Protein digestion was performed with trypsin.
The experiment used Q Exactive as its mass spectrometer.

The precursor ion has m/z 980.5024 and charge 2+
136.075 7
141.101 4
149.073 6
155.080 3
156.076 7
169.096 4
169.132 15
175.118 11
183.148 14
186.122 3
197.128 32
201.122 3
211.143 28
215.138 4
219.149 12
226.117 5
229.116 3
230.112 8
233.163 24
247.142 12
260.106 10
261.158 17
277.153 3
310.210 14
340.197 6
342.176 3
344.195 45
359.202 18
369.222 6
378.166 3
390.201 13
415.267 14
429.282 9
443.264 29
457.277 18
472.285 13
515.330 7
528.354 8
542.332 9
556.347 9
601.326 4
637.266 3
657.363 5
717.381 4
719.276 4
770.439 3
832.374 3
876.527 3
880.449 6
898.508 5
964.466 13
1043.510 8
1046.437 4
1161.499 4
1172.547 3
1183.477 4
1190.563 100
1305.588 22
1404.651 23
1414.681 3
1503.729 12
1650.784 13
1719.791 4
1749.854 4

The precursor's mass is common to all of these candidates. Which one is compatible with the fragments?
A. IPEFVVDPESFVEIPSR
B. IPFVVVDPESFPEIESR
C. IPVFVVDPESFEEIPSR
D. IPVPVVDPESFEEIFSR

IPVFVVDPESFEEIPSR, labeled C. Matches (b and y ions) = 6 for A, 11 for B, 16 for C and 5 for D.

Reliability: 0.99
Ions assigned: {"169.13": "PV-CO internal", "175.12": "y1", "183.15": "a2", "197.13": "PV internal", "211.14": "b2", "219.15": "VF-CO internal", "247.14": "VF internal", "310.21": "b3", "342.18": "y3-NH3", "344.20": "PVF internal", "359.20": "y3", "429.28": "a4", "443.26": "PVFV internal", "457.28": "b4", "472.29": "y4", "528.35": "a5", "542.33": "PVFVV internal", "556.35": "b5", "601.33": "y5", "770.44": "b7", "964.47": "y8", "1172.55": "y10-H2O", "1190.56": "y10", "1305.59": "y11", "1404.65": "y12", "1503.73": "y13", "1650.78": "y14", "1749.85": "y15"}